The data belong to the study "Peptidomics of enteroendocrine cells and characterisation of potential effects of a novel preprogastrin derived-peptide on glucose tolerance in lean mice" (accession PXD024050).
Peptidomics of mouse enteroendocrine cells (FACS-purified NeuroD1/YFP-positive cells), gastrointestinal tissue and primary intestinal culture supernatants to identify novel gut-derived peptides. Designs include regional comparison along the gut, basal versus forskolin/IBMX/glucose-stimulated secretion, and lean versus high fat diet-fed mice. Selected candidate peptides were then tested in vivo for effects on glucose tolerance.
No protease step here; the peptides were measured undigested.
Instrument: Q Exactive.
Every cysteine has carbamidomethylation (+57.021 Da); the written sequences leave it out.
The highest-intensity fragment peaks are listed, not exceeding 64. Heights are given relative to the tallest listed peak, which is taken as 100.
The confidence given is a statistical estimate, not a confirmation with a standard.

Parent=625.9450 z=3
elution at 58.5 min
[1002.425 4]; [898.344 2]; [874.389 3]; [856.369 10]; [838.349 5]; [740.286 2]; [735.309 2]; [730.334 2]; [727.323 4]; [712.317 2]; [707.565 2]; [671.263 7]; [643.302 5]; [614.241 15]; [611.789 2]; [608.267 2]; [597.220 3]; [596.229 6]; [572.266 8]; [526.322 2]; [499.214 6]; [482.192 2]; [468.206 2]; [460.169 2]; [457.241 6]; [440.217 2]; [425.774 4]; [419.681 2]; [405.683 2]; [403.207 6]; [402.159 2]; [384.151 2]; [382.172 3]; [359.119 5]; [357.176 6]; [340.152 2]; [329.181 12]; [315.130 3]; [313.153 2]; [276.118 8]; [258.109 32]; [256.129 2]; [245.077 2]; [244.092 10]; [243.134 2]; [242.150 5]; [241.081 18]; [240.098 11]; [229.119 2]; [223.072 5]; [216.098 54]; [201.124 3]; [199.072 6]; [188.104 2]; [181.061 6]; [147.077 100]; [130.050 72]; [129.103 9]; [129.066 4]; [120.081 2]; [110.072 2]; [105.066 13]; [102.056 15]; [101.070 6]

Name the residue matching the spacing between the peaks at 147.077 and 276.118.
That is a gap of 129.041, so it matches glutamate (E) (residue mass 129.043).

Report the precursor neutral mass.
Take the m/z, subtract 1.00728, multiply what remains by 3, and you get 1874.813 Da.

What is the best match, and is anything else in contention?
{"SQLQDASSGPGTNEDLEQ": "99%"}

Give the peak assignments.
immonium Q at 101.07, immonium E at 102.06, y1-H2O at 129.07, y1-NH3 at 130.05, y1 at 147.08, a2 at 188.10, b2-NH3 at 199.07, int(DL-CO) at 201.12, b2 at 216.10, int(DL) at 229.12, int(QL) at 242.15, int(LE) at 243.13, int(QD) at 244.09, int(ED) at 245.08, int(PGT) at 256.13, y2-H2O at 258.11, y2 at 276.12, int(GPGT) at 313.15, int(QDA) at 315.13, b3 at 329.18, int(LQD) at 357.18, int(NED) at 359.12, int(QDAS) at 402.16, b4-NH3 at 440.22, b4 at 457.24, int(TNED) at 460.17, int(PGTNE) at 499.21, b5 at 572.27, int(PGTNED) at 614.24, b6 at 643.30, b7-H2O at 712.32, b7 at 730.33, b9-H2O at 856.37, b9 at 874.39, y9 at 1002.43

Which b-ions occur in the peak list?
b2, b3, b4, b5, b6, b7 and b9.

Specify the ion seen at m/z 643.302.
Ion b6 is the peak at m/z 643.302: the first 6 residues (SQLQDA), charge 1+.

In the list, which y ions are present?
y1, y2 and y9.